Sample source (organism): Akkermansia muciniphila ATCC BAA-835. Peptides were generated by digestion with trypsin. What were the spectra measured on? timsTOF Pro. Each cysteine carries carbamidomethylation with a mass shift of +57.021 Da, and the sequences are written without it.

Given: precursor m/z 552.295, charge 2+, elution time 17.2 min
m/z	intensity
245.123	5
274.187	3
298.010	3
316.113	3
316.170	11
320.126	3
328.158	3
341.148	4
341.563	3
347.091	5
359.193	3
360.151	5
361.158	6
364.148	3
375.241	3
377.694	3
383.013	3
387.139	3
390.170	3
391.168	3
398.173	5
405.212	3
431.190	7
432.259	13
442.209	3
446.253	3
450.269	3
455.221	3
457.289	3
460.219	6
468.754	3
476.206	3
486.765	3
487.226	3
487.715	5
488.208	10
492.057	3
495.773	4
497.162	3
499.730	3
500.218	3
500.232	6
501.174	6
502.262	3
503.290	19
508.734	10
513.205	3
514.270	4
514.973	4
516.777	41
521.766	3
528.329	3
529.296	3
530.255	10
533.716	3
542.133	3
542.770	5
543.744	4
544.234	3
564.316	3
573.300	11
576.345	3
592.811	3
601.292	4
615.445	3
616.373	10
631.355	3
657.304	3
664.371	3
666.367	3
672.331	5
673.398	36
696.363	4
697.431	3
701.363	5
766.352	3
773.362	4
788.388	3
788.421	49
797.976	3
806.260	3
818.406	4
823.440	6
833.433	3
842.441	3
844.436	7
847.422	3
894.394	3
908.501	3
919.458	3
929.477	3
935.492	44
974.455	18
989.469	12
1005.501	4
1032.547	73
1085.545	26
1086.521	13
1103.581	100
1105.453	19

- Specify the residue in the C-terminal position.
  Arginine (R)

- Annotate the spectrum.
  375.241 y3, 432.259 y4, 503.290 y5, 616.373 y6, 673.398 y7, 788.421 y8, 935.492 y9, 1032.547 y10, 516.777 y10 2+, 316.170 b3, 431.190 b4, 488.208 b5, 601.292 b6, 672.331 b7, 842.441 b9, 929.477 b10, 245.123 y2-NH3, 460.219 a5, 573.300 a6, 1103.581 precursor, 320.126 internal-FDG

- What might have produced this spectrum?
  APFDGIAGISR (almost certain)

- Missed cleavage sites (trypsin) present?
  No.

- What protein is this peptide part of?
  Efflux transporter, RND family, MFP subunit (Amuc_0219, B2UMB3), residues 202 to 212.

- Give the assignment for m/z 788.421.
  Peak at m/z 788.421, assigned y8: the last 8 residues (DGIAGISR), charge 1+.